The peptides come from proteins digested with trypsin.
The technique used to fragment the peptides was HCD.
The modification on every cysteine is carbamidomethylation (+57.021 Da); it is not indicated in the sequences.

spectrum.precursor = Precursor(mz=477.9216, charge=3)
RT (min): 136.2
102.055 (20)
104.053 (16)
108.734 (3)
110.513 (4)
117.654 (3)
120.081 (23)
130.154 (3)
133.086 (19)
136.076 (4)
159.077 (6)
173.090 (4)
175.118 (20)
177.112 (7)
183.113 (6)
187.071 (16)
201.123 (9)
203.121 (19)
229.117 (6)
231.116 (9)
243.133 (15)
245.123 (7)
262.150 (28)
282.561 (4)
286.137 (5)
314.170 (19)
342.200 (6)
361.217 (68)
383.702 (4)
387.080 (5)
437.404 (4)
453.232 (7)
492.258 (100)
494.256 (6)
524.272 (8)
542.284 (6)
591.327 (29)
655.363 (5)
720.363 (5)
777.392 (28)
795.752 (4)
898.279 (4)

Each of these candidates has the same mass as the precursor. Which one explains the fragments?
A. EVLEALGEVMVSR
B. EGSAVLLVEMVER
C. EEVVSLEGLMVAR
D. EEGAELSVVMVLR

(A)
Matched b and y ions per candidate: 11 for A, 2 for B, 1 for C and 1 for D.

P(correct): 0.99
Assignments: a1 = 102.055 | imm. M = 104.053 | int. GE-CO = 159.077 | y1 = 175.118 | int. GE = 187.071 | a2 = 201.123 | int. VM-CO = 203.121 | b2 = 229.117 | int. VM = 231.116 | int. LE = 243.133 | y2-NH3 = 245.123 | y2 = 262.150 | int. GEV = 286.137 | int. LEA = 314.170 | b3 = 342.200 | y3 = 361.217 | b4-H2O = 453.232 | y4 = 492.258 | b5-H2O = 524.272 | b5 = 542.284 | y5 = 591.327 | b6 = 655.363 | y6 = 720.363 | y7 = 777.392